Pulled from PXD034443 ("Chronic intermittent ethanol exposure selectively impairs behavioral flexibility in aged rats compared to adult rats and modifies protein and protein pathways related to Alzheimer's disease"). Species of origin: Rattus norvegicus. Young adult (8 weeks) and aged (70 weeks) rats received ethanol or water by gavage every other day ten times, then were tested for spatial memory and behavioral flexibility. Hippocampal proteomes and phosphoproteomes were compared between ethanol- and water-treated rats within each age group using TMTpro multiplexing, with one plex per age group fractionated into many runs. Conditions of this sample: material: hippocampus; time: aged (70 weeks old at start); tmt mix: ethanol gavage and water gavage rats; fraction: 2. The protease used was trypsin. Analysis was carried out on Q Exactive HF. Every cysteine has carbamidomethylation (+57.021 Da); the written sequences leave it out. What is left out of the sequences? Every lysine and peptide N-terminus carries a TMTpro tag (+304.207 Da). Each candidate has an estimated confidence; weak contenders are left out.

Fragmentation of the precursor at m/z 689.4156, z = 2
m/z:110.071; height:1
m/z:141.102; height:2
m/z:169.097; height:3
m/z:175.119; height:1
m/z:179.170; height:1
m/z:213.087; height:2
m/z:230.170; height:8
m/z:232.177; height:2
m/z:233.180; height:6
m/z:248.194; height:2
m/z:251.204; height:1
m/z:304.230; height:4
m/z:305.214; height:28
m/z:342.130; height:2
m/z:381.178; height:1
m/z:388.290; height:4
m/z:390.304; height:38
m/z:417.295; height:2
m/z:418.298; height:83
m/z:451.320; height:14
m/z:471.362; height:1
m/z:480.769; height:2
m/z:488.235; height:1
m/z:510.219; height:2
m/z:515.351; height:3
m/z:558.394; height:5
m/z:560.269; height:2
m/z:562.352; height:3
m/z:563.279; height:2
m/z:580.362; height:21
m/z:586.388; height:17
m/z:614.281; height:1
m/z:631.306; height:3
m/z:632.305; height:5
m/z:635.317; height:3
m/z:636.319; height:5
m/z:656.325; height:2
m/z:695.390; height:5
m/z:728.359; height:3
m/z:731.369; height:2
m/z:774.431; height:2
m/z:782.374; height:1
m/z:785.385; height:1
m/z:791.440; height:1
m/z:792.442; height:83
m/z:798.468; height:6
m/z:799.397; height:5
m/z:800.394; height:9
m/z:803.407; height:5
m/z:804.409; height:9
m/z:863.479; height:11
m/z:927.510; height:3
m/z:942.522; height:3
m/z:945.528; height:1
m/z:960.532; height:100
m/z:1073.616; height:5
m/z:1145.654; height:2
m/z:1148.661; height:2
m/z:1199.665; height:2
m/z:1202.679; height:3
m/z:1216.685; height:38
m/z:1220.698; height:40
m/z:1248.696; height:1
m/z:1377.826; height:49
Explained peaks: 451.32 (y1); 580.36 (y2); 695.39 (y3); 792.44 (y4); 863.48 (y5); 960.53 (y6); 480.77 (y6++); 418.30 (b1); 515.35 (b2); 586.39 (b3); 798.47 (b5); 927.51 (b6); 562.35 (y2-H2O); 774.43 (y4-H2O); 942.52 (y6-H2O); 390.30 (a1); 558.39 (a3); 1377.83 (p); 141.10 (PA-CO internal); 169.10 (PA internal); 213.09 (PD internal); 342.13 (PDE internal); 381.18 (PAPD internal); 510.22 (PAPDE internal); 305.21 (tag ion)
Best match: LPAPDEK [0.99]
Formula: C50[13C]14H106N10[15N]4O18; Theoretical neutral mass: 1376.8161 Da; Precursor mass error: +0.4 ppm; Observed mass: 1376.817 Da; Residues whose order the peaks leave open: none